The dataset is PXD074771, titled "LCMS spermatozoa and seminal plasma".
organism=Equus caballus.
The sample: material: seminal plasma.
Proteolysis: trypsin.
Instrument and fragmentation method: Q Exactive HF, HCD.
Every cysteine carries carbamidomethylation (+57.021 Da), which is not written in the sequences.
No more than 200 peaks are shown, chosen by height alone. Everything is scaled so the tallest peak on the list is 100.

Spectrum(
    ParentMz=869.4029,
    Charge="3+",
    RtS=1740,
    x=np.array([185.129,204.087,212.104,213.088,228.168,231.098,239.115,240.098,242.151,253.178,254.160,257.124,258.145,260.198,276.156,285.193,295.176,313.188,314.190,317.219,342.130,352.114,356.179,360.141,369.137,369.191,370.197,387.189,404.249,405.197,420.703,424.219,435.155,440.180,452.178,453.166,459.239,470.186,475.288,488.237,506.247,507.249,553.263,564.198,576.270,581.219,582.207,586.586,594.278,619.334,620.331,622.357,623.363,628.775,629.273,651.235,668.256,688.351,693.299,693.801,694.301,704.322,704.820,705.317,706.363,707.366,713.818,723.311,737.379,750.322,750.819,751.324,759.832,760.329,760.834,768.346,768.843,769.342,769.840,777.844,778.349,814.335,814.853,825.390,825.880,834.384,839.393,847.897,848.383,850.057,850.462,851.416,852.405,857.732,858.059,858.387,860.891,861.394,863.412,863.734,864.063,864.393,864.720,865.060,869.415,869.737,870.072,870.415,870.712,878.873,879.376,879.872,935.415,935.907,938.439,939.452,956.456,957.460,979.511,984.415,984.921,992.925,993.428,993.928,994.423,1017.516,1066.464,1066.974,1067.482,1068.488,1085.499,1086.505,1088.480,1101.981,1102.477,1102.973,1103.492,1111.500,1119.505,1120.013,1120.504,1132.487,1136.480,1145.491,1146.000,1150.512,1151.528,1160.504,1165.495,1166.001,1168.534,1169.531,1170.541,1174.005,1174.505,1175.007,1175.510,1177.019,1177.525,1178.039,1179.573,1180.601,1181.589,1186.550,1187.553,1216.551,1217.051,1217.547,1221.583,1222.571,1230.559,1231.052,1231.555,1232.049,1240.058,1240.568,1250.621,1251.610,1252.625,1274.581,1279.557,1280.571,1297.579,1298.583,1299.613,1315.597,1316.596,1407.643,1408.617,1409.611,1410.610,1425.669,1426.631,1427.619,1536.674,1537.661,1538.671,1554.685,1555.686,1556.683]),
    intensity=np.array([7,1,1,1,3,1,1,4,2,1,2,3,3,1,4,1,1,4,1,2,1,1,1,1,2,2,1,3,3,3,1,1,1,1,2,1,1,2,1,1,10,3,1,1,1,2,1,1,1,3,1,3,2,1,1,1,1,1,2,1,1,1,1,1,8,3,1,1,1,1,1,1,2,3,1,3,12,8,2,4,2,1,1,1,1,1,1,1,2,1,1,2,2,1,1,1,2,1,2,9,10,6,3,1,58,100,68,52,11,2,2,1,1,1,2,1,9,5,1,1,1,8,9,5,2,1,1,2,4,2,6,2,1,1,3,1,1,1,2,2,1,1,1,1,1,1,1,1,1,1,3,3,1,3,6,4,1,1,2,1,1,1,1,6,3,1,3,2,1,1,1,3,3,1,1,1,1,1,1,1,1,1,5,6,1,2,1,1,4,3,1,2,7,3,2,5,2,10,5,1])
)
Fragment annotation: b2 at 254.16; internal-SGL at 258.15; y2 at 260.20; y3 at 317.22; b6++ at 356.18; b3 at 369.19; b3 isotope at 370.20; y4 at 404.25; b7++ at 420.70; y5 at 475.29; y6 at 622.36; y6 isotope at 623.36; b10++ at 628.78; b10++ isotope at 629.27; b11++ at 693.30; b11++ isotope at 693.80; b11++ 2nd isotope at 694.30; y7 at 737.38; b12++ at 750.32; b12++ isotope at 750.82; b12++ 2nd isotope at 751.32; y8 at 850.46; p-NH3+++ at 863.73; p-NH3+++ isotope at 864.06; p-NH3+++ 2nd isotope at 864.39; p-NH3+++ 3rd isotope at 864.72; b14++ at 878.87; b14++ isotope at 879.38; b14++ 2nd isotope at 879.87; b15++ at 935.42; y9 at 979.51; b16-NH3++ at 984.42; b16-NH3++ isotope at 984.92; b16++ at 992.93; b16++ isotope at 993.43; b16++ 2nd isotope at 993.93; b16++ 3rd isotope at 994.42; b17++ at 1066.46; b17++ isotope at 1066.97; b17++ 2nd isotope at 1067.48; b18++ at 1101.98; b18++ isotope at 1102.48; b18++ 2nd isotope at 1102.97; y19++ at 1119.51; y19++ isotope at 1120.01; b19-H2O++ at 1136.48; b19++ at 1145.49; b19++ isotope at 1146.00; b20-NH3++ at 1165.50; b20-NH3++ isotope at 1166.00; b20++ at 1174.01; b20++ isotope at 1174.51; b20++ 2nd isotope at 1175.01; b20++ 3rd isotope at 1175.51; y20++ at 1177.02; y20++ isotope at 1177.53; y21-H2O++ at 1216.55; y21-NH3++ at 1217.05; y21-NH3++ isotope at 1217.55; b21++ at 1230.56; b21++ isotope at 1231.05; b21++ 2nd isotope at 1231.56; b21++ 3rd isotope at 1232.05
Candidate: RPDRGEEQCQENQELDFASGLK
Confidence: 0.99
Formula: C106H168N34O41S; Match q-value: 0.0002; Protein's organism: Equus caballus; Neutral mass: 2605.187 Da; Residues the ladder does not order: R1-P2, R4-E6, Q8-Q10